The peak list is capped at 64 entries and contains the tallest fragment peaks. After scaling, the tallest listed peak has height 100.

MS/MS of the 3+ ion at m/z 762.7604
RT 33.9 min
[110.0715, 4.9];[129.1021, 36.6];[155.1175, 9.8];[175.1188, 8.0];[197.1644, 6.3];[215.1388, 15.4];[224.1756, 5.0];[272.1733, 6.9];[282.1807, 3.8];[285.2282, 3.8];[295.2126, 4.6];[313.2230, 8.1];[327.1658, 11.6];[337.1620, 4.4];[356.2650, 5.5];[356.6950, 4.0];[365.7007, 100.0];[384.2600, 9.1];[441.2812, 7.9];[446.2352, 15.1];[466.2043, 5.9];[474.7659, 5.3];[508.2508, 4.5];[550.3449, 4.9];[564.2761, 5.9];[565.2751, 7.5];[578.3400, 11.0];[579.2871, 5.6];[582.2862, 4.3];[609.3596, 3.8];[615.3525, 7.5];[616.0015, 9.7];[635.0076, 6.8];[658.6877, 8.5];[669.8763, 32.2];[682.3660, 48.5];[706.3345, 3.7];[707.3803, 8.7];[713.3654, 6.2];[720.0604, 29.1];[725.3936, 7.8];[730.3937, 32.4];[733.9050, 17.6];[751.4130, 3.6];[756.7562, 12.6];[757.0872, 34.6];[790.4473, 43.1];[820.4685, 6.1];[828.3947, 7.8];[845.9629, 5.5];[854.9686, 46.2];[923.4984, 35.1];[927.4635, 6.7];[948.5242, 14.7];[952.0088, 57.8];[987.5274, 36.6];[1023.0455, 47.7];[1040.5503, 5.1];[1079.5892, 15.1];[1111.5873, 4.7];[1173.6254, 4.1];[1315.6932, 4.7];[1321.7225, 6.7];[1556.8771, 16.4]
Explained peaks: 365.7007 (y6++) | 952.0088 (y17++) | 682.3660 (y19+++) | 1023.0455 (y19++) | 854.9686 (y15++) | 790.4473 (y14++) | 987.5274 (y18++) | 923.4984 (y16++) | 757.0872 (precursor-NH3+++) | 730.3937 (y6) | 669.8763 (y12++) | 720.0604 (y20+++) | 733.9050 (y13++) | 1556.8771 (b15) | 1079.5892 (y20++) | 446.2352 (y4) | 948.5242 (b9) | 756.7562 (precursor-H2O+++) | 578.3400 (b6) | 384.2600 (b4) | 707.3803 (b7) | 658.6877 (y18+++) | 313.2230 (b3) | 175.1188 (y1) | 441.2812 (b5) | 725.3936 (y13-NH3++) | 828.3947 (y7-NH3) | 615.3525 (b12++) | 927.4635 (y8-NH3) | 1321.7225 (y12-NH3) | 713.3654 (y6-NH3) | 820.4685 (b8) | 845.9629 (y15-H2O++) | 356.2650 (a4) | 474.7659 (b9++) | 1040.5503 (y9-NH3) | 224.1756 (b2-H2O) | 550.3449 (a6) | 110.0715 (imm. H) | 1111.5873 (y10-NH3) | 295.2126 (b3-H2O) | 508.2508 (int(HELQ)) | 337.1620 (int(AAGH)) | 356.6950 (y6-H2O++) | 285.2282 (a3) | 282.1807 (int(PLA)) | 609.3596 (int(PLAIVD))
Sequences that fit:
- KLAAGHELQPLAIVDQRPSSR 0.99
Chemical formula: C99H168N32O30 | Monoisotopic mass: 2285.2604 Da | Backbone bonds with an ion: 13 of 20 | Protein match: Gap junction alpha-1 protein (GJA1, P17302) | Stretches of unproven order: P10-A12, I13-D15, Q16-R17, P18-S20

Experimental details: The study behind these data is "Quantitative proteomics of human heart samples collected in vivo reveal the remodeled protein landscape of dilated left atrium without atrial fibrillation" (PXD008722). The origin of the sample is Homo sapiens. Sample conditions: material: right atrium biopsy; clinical group: mitral valve regurgitation; fraction: 3. Peptides were produced with trypsin as the protease. The instrument was Q Exactive, and the fragmentation method was HCD.